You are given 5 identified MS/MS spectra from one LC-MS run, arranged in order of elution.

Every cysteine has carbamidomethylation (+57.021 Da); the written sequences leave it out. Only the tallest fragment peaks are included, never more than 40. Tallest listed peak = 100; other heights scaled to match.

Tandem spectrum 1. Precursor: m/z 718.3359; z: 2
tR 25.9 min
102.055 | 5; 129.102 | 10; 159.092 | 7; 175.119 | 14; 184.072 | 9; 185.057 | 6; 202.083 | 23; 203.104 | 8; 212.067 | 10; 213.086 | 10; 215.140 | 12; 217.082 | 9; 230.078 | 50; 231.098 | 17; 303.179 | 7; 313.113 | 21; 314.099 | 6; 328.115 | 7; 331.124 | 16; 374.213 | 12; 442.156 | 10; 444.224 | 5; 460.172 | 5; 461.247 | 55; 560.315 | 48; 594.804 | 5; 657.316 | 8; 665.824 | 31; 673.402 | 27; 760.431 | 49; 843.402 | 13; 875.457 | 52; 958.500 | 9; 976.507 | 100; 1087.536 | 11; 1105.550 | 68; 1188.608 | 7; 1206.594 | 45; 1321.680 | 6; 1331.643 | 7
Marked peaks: 175.119 -> y1, 303.179 -> y2, 374.213 -> y3, 461.247 -> y4, 560.315 -> y5, 673.402 -> y6, 760.431 -> y7, 875.457 -> y8, 976.507 -> y9, 1105.550 -> y10, 1206.594 -> y11, 230.078 -> b2, 331.124 -> b3, 460.172 -> b4, 444.224 -> y4-NH3, 958.500 -> y9-H2O, 1087.536 -> y10-H2O, 594.804 -> y11-H2O(2+), 212.067 -> b2-H2O, 313.113 -> b3-H2O, 314.099 -> b3-NH3, 442.156 -> b4-H2O, 202.083 -> a2, 203.104 -> int TE-CO, 213.086 -> int TE-H2O, 217.082 -> int DT, 231.098 -> int TE, 102.055 -> imm E
Candidates:
#1 NDTETDSLVSAQR: firm, 99%
Matched intensity: 85%; Bond coverage: 11 of 12; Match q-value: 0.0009; Species: Homo sapiens; Neutral mass: 1434.657 Da; Order not fixed by the main ion series: N1-D2

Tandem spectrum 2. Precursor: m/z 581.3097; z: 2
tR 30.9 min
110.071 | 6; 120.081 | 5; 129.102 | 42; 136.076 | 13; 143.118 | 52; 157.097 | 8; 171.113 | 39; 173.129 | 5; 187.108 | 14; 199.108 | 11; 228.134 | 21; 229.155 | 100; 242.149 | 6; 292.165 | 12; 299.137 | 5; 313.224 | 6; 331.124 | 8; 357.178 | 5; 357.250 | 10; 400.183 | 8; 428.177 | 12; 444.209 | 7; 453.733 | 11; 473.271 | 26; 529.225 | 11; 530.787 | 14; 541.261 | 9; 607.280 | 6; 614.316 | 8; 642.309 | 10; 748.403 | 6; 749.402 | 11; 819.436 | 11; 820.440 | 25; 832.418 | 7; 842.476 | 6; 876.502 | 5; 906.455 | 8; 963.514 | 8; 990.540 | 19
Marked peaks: 229.155 -> y2, 357.250 -> y3, 963.514 -> y8, 530.787 -> y9(2+), 199.108 -> b2, 400.183 -> b4, 529.225 -> b5, 642.309 -> b6, 171.113 -> a2, 614.316 -> a6, 299.137 -> int PSN, 331.124 -> int SNE, 357.178 -> int NEL, 428.177 -> int PSNE, 444.209 -> int SNEL, 541.261 -> int PSNEL, 136.076 -> imm Y
Candidates:
#1 TPSNELYKPL: firm, 99%
Matched intensity: 47%; Bond coverage: 7 of 9; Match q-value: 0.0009; Species: Homo sapiens; Neutral mass: 1160.605 Da; Order not fixed by the main ion series: S3-N4, P9-L10

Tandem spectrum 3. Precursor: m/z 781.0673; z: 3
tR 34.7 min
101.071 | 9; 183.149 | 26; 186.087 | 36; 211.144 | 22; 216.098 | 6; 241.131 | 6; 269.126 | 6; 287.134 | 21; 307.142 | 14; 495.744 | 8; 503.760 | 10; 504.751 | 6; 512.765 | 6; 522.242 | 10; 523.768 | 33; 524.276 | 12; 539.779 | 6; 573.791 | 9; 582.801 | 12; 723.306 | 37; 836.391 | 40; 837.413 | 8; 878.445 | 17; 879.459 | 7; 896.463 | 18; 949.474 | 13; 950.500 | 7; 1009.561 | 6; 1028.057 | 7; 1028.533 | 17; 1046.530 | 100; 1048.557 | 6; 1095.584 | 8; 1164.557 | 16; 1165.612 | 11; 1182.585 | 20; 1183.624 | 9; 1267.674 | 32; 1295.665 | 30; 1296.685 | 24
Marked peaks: 307.142 -> y2, 723.306 -> y6, 836.391 -> y7, 949.474 -> y8, 1046.530 -> y9, 523.768 -> y9(2+), 186.087 -> b2, 287.134 -> b3, 896.463 -> b8, 512.765 -> b9(2+), 1182.585 -> b11, 1295.665 -> b12, 269.126 -> b3-H2O, 878.445 -> b8-H2O, 503.760 -> b9-H2O(2+), 1267.674 -> a12, 183.149 -> int LP-CO, 211.144 -> int LP, 216.098 -> int NT, 101.071 -> imm Q
Candidates:
#1 ANTPDRLQQASLPLLSNTNCK: firm, 99%
Matched intensity: 72%; Bond coverage: 10 of 20; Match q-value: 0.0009; Species: Bos taurus; Neutral mass: 2340.180 Da; Order not fixed by the main ion series: A1-N2, P4-Q8, A10-S11, S16-N19, C20-K21

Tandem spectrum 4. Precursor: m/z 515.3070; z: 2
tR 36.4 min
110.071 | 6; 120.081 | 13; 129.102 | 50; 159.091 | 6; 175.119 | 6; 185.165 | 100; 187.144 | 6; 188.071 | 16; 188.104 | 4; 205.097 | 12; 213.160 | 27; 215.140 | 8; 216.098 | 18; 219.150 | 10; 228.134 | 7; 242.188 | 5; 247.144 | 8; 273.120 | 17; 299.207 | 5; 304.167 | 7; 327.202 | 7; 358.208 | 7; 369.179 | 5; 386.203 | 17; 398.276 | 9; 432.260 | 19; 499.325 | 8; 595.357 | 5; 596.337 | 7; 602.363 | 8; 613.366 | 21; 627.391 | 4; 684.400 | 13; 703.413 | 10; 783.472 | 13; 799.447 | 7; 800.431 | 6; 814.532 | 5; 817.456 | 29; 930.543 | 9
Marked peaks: 205.097 -> y1, 304.167 -> y2, 432.260 -> y3, 602.363 -> y5, 703.413 -> y6, 817.456 -> y7, 930.543 -> y8, 213.160 -> b2, 327.202 -> b3, 799.447 -> y7-H2O, 800.431 -> y7-NH3, 185.165 -> a2, 299.207 -> a3, 188.104 -> int NT-CO, 216.098 -> int NT, 228.134 -> int IN, 242.188 -> int IK, 273.120 -> int NTG, 386.203 -> int INTG, 398.276 -> int GIKV, 159.091 -> imm W
Candidates:
#1 VINTGIKVW: firm, 99%
Matched intensity: 61%; Bond coverage: 7 of 8; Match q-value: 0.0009; Species: Homo sapiens; Neutral mass: 1028.599 Da; Order not fixed by the main ion series: G5-I6

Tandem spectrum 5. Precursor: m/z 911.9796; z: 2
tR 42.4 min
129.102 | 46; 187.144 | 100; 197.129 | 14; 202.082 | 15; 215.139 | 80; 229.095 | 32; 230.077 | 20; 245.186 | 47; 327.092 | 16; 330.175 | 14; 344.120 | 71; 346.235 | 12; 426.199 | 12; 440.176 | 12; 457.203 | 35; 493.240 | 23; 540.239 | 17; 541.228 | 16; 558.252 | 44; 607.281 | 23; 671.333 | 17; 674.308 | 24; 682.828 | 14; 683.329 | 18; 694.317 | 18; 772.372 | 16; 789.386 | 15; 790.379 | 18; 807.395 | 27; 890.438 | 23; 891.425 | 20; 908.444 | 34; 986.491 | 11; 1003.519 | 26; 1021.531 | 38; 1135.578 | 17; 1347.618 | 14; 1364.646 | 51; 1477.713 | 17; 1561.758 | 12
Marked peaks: 245.186 -> y2, 346.235 -> y3, 202.082 -> b2, 330.175 -> b3, 493.240 -> b4, 607.281 -> b5, 694.317 -> b6, 807.395 -> b7, 908.444 -> b8, 1021.531 -> b9, 1135.578 -> b10, 1364.646 -> b12, 682.828 -> b12(2+), 1477.713 -> b13, 789.386 -> b7-H2O, 790.379 -> b7-NH3, 890.438 -> b8-H2O, 891.425 -> b8-NH3, 1003.519 -> b9-H2O, 1347.618 -> b12-NH3, 674.308 -> b12-NH3(2+), 1561.758 -> b14-NH3, 187.144 -> int LT-CO, 197.129 -> int LT-H2O, 215.139 -> int LT, 229.095 -> int NN, 230.077 -> int ND, 344.120 -> int NND, 457.203 -> int INND, 683.329 -> b12(2+) isotope
Candidates:
#1 NSKYNSLTINNDITLL: firm, 99%
Matched intensity: 81%; Bond coverage: 12 of 15; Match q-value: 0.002; Species: Bos taurus; Neutral mass: 1821.945 Da; Order not fixed by the main ion series: N1-S2, N11-D12

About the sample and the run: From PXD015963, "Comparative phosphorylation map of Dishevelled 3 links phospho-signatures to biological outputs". Sample organism: Homo sapiens. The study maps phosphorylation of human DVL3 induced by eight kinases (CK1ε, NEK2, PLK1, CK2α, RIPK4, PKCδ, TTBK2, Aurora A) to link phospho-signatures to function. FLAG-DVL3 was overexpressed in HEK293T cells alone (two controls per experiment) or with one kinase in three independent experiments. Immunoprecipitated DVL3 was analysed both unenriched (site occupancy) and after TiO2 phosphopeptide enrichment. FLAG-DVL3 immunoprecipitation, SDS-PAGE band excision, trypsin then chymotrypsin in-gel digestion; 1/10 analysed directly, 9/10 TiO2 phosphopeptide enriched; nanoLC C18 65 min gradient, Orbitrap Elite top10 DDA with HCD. The sample: strain: HEK293T; material: cells, anti-FLAG immunoprecipitate (DVL3 gel band); genotype: FLAG-DVL3 overexpression; treatment: CK2α co-expression; extract: unenriched digest. Enzyme: trypsin. Fragmentation: HCD; instrument: LTQ Orbitrap Elite.